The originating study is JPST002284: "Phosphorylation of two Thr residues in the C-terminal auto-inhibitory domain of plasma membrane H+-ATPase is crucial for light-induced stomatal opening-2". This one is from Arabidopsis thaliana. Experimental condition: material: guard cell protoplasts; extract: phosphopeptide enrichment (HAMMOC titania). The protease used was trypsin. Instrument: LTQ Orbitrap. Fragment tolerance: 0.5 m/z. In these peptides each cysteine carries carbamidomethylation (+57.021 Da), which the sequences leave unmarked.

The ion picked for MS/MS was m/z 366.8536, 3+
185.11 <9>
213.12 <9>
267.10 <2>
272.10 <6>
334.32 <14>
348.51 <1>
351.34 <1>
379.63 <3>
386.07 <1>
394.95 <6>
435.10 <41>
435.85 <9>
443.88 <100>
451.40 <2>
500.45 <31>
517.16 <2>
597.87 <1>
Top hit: VLQRYS[+79.9663]PR 98%
Formula: C45H76N15O15P
Monoisotopic mass: 1097.5383 Da
Matched intensity: 75%
Bonds covered: 4 of 7
Stretches of unproven order: R4-S6, P7-R8
Annotation:
- 185.11: a2
- 213.12: b2
- 272.10: y2
- 334.32: prec-H3PO4 3+
- 379.63: y5 2+
- 394.95: y6-H3PO4 2+
- 443.88: y6 2+
- 451.40: y7-H3PO4 2+
- 500.45: y7 2+